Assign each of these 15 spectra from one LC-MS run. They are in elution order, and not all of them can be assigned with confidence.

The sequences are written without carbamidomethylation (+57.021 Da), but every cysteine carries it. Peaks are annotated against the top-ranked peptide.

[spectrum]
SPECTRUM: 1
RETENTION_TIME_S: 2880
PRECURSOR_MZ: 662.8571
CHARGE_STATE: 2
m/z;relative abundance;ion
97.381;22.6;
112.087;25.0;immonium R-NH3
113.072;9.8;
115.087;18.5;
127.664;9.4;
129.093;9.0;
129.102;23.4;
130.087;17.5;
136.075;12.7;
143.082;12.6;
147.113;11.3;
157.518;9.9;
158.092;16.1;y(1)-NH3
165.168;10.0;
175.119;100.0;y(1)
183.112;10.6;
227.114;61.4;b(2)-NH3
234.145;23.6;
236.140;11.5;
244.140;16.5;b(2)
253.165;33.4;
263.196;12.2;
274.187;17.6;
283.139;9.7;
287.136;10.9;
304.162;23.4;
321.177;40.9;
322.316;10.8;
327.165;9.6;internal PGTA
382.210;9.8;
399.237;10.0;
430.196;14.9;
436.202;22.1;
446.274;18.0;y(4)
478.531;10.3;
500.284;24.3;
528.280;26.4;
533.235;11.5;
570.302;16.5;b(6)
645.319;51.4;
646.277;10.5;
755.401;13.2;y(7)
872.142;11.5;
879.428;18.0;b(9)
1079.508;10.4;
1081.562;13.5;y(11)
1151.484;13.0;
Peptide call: SRPGTAPPDVTAR
P(correct): 0.70
Observed mass: 1323.700 Da

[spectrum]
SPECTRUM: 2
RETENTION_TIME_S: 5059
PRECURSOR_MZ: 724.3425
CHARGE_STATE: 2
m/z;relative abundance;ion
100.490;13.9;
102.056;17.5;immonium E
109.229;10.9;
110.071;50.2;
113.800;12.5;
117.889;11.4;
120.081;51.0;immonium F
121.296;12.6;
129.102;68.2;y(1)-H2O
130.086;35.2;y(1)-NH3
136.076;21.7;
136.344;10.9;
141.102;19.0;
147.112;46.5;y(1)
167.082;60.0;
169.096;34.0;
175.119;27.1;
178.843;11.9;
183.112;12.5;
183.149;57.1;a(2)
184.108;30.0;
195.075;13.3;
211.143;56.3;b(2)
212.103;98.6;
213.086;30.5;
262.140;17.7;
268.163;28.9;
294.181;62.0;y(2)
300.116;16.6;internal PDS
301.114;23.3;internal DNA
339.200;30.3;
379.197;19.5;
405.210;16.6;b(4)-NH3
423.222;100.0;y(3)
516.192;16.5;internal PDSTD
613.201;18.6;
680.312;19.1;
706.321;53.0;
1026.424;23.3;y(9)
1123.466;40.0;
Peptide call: LPNPDSTDNAEFK
P(correct): 0.90
Mods: none
Monoisotopic mass: 1446.6627 Da
Error: +5.4 ppm
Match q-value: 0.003
Observed mass: 1446.670 Da
Cleavage: one end was not made by the enzyme

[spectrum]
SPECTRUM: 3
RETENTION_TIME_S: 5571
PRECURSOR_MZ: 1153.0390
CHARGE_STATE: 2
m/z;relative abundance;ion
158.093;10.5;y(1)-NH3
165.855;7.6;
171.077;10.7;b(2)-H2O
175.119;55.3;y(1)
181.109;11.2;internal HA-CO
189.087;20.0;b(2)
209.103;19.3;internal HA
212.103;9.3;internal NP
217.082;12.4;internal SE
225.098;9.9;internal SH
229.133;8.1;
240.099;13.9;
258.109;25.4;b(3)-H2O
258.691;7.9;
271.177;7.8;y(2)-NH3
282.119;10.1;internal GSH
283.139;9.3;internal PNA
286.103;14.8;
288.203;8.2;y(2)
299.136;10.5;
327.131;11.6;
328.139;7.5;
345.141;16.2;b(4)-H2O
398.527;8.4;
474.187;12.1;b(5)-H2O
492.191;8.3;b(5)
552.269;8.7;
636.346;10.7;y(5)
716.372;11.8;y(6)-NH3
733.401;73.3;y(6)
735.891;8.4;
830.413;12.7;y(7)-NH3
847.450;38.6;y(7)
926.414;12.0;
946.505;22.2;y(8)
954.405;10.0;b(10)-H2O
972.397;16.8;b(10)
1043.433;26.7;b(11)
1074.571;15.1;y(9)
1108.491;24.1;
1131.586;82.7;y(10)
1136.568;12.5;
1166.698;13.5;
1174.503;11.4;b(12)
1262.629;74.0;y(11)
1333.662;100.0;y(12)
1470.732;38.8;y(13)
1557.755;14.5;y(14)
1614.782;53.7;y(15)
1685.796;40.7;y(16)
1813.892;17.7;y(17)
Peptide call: STSSEQAGSHAMGQVNPNAYLR
P(correct): 0.99
Mods: none
Monoisotopic mass: 2304.0553 Da
Error: +3.5 ppm
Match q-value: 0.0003
Observed mass: 2304.063 Da
Cleavage: one end was not made by the enzyme

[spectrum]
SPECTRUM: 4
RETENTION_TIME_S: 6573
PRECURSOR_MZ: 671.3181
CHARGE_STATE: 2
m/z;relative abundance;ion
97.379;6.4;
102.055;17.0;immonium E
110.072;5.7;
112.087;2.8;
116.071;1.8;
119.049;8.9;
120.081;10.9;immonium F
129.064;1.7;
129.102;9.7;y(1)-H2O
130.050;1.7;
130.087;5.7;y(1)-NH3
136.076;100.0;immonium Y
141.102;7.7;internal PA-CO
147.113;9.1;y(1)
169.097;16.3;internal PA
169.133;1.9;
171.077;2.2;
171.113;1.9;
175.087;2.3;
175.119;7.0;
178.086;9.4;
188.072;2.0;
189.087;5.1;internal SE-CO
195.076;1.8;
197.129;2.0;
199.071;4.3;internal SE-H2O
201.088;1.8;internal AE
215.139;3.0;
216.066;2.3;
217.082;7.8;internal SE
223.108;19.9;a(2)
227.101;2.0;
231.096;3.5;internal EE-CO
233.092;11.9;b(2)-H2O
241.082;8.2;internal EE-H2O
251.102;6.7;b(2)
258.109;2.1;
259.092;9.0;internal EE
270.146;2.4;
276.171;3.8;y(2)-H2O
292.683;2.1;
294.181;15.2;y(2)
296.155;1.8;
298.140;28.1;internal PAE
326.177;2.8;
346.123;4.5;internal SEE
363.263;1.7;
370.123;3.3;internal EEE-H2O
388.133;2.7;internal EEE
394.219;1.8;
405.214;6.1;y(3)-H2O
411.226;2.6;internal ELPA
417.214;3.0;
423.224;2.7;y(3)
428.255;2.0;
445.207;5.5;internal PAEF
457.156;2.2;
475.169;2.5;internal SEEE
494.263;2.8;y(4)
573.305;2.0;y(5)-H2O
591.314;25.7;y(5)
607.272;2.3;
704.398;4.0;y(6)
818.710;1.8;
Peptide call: YSEEELPAEFK
P(correct): 0.99
Mods: none
Monoisotopic mass: 1340.6136 Da
Error: +6.0 ppm
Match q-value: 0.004
Observed mass: 1340.622 Da
Cleavage: one end was not made by the enzyme

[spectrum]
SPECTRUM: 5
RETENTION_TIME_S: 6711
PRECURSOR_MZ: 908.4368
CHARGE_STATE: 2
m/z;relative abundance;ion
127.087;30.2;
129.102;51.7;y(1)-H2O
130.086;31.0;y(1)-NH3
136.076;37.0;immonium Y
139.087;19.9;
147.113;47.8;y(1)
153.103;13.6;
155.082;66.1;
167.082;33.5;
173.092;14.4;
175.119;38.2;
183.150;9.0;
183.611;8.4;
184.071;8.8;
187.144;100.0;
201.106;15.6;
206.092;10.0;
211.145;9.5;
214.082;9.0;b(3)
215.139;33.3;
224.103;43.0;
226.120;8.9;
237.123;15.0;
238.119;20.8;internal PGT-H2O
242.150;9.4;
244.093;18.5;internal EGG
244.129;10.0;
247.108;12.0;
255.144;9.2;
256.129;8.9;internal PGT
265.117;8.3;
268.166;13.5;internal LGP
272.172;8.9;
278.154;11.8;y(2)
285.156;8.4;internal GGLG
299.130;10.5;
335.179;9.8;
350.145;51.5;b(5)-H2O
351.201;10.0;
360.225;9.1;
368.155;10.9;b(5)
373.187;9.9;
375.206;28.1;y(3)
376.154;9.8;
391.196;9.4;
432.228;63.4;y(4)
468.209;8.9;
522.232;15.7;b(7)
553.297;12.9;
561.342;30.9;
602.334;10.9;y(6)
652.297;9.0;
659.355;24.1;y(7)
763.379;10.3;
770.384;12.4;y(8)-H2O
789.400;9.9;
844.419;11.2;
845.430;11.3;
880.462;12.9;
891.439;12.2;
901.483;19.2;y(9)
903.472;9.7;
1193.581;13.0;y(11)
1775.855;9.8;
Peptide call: S(-h2o)GSPGPGTYELEGGLGPMK
P(correct): 0.40
Not ruled out: SGS(-h2o)PGPGTYELEGGLGPMK 0.40
Same sequence; the site is what is uncertain.
Observed mass: 1814.859 Da

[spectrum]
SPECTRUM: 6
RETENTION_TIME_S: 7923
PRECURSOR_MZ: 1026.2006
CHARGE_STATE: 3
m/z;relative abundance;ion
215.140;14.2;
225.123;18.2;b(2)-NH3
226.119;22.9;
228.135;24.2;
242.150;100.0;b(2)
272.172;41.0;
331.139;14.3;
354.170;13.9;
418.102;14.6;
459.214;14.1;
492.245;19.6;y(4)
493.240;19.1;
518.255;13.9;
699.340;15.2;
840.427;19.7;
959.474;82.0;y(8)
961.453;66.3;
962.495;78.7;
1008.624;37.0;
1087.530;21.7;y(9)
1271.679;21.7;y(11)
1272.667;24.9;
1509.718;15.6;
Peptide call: LQVTEESVTGM(ox)KEELIALQPQLEESTR with an M+2 precursor
P(correct): 0.60
Observed mass: 3075.580 Da (M+2 peak)

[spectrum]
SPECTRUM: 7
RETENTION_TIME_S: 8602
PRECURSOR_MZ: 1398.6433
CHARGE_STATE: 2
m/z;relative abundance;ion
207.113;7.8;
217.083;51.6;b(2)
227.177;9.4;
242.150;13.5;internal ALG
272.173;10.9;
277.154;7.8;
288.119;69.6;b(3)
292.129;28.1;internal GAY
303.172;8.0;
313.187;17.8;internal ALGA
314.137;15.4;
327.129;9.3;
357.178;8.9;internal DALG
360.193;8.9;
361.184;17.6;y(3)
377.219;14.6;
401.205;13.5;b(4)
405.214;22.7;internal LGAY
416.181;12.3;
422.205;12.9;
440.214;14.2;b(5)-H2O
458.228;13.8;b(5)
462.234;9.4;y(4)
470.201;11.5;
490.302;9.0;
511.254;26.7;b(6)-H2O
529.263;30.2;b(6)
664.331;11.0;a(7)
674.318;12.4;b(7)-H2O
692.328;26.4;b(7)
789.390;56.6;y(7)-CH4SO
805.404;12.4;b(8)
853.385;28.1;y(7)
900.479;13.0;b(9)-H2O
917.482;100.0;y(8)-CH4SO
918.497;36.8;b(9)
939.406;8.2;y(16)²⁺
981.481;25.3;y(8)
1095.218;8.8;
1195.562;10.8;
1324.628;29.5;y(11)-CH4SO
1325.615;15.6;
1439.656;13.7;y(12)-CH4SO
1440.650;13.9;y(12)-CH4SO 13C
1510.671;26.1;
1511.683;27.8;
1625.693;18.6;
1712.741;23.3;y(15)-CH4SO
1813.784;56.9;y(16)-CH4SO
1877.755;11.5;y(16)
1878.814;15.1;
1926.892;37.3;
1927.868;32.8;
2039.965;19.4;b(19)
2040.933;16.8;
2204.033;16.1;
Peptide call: TDALGAYLLTSDADEYDKPFM(ox)TGER with an M+1 precursor
P(correct): 0.99
Mods: oxidation on M21
Monoisotopic mass: 2794.2644 Da
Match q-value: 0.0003
Observed mass: 2795.272 Da (M+1 peak)

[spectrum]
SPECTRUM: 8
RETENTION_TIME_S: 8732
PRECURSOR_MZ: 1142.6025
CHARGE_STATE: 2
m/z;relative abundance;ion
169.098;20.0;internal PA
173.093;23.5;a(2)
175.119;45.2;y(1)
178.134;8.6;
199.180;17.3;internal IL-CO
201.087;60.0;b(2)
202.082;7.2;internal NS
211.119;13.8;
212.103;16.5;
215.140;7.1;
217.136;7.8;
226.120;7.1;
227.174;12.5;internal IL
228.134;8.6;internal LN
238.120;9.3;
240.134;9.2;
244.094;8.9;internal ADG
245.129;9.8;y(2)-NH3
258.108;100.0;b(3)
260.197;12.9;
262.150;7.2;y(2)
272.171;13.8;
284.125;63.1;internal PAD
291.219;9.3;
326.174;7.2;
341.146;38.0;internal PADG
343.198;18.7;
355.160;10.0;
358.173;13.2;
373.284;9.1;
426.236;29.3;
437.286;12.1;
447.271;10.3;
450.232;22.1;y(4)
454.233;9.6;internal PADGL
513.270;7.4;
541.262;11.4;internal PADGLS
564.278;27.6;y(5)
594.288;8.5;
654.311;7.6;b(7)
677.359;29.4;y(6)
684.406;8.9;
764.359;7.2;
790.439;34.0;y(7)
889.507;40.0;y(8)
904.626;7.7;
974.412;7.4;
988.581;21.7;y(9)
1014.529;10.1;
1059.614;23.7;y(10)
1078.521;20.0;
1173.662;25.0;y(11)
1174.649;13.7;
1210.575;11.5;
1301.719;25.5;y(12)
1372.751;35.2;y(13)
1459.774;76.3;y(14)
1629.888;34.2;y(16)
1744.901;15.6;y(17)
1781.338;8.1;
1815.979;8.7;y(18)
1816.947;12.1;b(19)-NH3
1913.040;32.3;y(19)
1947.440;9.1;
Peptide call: AEGLPADGLSAQNAVVILNSTSR with an M+1 precursor
P(correct): 0.99
Mods: none
Monoisotopic mass: 2282.1866 Da
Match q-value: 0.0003
Observed mass: 2283.190 Da (M+1 peak)

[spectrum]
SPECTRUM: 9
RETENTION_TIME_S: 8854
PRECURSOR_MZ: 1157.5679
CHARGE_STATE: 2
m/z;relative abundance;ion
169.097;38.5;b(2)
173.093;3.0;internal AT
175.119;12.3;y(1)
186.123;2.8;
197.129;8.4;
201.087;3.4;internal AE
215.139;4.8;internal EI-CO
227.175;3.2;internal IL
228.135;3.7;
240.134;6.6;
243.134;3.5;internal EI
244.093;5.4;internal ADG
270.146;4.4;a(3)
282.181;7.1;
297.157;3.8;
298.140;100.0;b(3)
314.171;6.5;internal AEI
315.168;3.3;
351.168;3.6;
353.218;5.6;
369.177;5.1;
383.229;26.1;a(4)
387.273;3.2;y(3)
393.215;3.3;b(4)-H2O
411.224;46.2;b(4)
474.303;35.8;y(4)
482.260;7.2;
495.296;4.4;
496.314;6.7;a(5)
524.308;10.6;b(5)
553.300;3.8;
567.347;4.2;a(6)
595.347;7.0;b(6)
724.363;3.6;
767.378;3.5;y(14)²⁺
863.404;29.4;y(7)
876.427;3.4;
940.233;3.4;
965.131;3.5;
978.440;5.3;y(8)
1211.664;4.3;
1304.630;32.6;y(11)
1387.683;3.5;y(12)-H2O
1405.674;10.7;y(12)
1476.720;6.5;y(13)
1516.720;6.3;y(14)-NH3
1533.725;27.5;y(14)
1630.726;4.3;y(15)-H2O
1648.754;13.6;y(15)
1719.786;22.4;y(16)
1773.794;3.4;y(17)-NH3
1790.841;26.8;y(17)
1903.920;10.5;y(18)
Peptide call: PAEILAADGATPTKDNCDSVIR
P(correct): 0.99
Mods: only the fixed ones
Monoisotopic mass: 2313.1271 Da
Error: -2.5 ppm
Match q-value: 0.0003
Observed mass: 2313.121 Da
Cleavage: one end was not made by the enzyme

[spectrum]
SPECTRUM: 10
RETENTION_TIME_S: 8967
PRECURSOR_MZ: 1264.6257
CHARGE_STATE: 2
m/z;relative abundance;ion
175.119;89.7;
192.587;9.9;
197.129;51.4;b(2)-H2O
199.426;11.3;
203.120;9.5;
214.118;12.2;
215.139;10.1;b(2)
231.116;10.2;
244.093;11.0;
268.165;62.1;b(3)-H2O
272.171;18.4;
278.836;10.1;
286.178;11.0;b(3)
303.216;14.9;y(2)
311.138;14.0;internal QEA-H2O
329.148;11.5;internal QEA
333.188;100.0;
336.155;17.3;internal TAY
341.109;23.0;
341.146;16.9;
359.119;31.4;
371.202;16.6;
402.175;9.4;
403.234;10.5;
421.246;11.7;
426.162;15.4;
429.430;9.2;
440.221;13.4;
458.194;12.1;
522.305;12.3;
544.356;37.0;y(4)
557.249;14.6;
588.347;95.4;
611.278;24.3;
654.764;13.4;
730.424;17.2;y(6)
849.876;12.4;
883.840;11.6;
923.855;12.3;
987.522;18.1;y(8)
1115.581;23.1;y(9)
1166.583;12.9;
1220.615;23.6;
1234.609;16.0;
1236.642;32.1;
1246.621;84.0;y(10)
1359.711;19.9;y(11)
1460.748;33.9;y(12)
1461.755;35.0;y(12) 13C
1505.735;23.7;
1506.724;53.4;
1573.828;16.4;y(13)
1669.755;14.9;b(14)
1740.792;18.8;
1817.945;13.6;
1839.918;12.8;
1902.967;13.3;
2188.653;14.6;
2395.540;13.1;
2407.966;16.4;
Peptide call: LTAYFDDQ(deam)LTLMQQEADQIRK
P(correct): 0.50
Not ruled out: LTAYFDDQLTLMQQEADQIRK with an M+1 precursor 0.35
The extra dalton could be deamidation or an isotope peak.
Observed mass: 2527.237 Da

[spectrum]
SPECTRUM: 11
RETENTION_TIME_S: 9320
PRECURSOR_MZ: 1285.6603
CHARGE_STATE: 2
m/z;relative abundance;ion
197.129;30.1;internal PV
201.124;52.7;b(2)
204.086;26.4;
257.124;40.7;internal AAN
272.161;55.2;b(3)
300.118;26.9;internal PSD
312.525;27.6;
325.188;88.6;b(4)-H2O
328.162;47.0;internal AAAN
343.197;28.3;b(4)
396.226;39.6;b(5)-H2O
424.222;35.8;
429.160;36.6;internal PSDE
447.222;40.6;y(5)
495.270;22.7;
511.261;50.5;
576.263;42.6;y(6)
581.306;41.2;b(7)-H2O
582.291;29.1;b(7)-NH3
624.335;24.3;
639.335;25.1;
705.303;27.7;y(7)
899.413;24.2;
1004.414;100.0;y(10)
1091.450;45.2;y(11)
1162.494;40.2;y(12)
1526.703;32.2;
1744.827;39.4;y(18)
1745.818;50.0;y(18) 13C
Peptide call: SLAAANALLPVSVSLASPSDEEGADGK with an M+1 precursor
P(correct): 0.90
Mods: none
Monoisotopic mass: 2568.2919 Da
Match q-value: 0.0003
Observed mass: 2569.306 Da (M+1 peak)

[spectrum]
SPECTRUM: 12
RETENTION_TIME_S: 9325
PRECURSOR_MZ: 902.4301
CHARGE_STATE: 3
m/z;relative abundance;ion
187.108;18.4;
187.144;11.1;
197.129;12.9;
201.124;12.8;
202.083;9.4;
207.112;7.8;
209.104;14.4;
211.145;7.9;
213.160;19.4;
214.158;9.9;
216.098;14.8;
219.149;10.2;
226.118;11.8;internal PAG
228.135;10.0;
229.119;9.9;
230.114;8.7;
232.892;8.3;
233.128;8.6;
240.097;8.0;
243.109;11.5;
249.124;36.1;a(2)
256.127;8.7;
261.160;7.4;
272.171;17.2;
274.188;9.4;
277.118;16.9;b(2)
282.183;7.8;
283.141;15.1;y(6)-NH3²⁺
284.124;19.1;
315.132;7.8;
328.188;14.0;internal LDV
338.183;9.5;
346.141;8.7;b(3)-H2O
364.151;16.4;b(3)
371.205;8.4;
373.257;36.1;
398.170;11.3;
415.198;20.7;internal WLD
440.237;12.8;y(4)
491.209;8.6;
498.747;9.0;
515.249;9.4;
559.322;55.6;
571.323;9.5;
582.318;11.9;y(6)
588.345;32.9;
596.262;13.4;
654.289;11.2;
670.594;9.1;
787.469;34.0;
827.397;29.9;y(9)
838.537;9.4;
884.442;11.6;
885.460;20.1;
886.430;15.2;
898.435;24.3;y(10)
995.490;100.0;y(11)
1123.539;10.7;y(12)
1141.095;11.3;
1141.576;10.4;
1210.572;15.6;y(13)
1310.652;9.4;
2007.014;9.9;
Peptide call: FESFNQEWLDVVSQPAGGMAAHAGR with an M+1 precursor
P(correct): 0.85
Mods: none
Monoisotopic mass: 2703.2500 Da
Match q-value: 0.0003
Observed mass: 2704.268 Da (M+1 peak)

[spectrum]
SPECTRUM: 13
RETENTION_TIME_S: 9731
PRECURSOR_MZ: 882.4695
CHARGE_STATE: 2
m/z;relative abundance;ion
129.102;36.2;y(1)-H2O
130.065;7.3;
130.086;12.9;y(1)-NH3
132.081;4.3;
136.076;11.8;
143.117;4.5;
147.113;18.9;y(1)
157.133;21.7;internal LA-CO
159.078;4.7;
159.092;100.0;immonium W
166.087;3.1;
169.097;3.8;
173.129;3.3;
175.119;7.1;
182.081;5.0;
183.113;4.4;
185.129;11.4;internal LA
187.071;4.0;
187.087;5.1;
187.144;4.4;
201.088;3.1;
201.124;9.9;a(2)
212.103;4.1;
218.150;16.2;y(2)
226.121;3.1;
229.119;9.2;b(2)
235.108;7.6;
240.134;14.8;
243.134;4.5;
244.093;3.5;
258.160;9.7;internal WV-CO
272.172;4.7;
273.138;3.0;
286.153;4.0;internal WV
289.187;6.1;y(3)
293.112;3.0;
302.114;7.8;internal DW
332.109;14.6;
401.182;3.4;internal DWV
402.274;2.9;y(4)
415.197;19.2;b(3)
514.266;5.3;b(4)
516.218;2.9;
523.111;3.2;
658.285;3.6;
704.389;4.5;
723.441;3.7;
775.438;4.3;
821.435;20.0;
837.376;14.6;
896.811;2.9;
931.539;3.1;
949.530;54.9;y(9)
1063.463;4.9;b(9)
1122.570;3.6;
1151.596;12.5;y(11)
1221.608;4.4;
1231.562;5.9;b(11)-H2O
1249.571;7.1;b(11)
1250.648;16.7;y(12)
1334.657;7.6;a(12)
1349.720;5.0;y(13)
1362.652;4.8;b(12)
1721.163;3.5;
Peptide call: LDWVVSDPEVSLLAAK plus a sodium ion in place of a proton (+21.982 Da), site not determined
P(correct): 0.90
Observed mass: 1762.924 Da

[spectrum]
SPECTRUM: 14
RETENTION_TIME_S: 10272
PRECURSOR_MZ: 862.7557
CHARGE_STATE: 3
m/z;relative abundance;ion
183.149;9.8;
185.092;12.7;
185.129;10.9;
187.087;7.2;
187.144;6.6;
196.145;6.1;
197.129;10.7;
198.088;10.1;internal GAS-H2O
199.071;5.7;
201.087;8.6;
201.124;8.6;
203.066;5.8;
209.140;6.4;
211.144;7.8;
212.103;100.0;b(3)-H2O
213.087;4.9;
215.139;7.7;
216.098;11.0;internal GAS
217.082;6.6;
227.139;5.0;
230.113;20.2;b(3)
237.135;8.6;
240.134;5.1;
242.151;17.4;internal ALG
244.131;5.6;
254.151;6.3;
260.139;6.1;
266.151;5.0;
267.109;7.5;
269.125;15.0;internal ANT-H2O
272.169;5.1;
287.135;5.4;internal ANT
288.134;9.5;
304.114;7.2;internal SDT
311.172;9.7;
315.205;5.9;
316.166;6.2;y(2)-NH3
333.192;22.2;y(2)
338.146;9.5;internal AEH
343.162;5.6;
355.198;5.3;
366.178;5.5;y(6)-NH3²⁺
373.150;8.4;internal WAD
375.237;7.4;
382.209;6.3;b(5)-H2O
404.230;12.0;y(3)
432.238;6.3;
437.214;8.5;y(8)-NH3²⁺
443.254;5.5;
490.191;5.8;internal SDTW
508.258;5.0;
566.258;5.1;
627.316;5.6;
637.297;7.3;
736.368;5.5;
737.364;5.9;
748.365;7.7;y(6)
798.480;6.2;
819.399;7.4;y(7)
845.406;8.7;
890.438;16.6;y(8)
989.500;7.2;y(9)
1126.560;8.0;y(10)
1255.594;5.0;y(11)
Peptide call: ASALGASDTWADLAEHVAANTEAWK with an M+1 precursor
P(correct): 0.90
Mods: none
Monoisotopic mass: 2584.2194 Da
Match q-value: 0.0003
Observed mass: 2585.245 Da (M+1 peak)

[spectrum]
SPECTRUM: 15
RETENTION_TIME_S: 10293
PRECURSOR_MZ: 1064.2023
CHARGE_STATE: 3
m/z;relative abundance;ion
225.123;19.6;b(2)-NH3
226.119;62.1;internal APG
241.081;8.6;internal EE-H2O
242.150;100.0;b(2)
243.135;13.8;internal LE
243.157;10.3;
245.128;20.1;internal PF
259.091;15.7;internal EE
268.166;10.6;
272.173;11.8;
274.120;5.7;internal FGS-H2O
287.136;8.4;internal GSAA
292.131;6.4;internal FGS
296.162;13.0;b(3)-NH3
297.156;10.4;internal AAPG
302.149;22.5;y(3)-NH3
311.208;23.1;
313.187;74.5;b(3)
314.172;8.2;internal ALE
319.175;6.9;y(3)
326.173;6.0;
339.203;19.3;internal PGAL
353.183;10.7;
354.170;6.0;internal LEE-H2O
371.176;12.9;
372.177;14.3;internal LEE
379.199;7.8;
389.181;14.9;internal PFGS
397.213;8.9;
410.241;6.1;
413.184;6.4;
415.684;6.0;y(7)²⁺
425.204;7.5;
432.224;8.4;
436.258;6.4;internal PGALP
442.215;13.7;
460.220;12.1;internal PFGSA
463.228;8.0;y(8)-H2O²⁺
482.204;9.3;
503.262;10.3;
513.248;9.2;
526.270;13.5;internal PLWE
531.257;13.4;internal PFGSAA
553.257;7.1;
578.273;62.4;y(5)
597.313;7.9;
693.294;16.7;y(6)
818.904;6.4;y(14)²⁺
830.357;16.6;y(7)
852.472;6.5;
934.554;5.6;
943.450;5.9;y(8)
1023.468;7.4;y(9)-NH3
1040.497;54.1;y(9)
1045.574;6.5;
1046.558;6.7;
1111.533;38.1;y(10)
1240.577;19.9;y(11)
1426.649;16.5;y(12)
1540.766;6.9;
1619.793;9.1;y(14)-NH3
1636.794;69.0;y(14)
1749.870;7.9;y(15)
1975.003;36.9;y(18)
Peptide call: LQALEEPFGSAAPGALPLWEAPLHDMQSGR with an M+2 precursor
P(correct): 0.90
Mods: none
Monoisotopic mass: 3187.5761 Da
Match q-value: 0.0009
Observed mass: 3189.585 Da (M+2 peak)

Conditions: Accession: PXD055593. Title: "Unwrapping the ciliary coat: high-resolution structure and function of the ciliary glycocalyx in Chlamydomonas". Organism of origin: Chlamydomonas reinhardtii. Isolated cilia lysed in Tris/SDS buffer with sonication, 60 µg protein digested with trypsin and desalted; nano-LC on a 50 cm C18 column, Q Exactive HF, in-source collision-induced dissociation MS/MS for N-glycopeptide identification. Sample details: strain: M32; genotype: wild type; material: isolated cilia. The protein sample was treated with trypsin for digestion. Instrument: Q Exactive HF (fragmentation by HCD).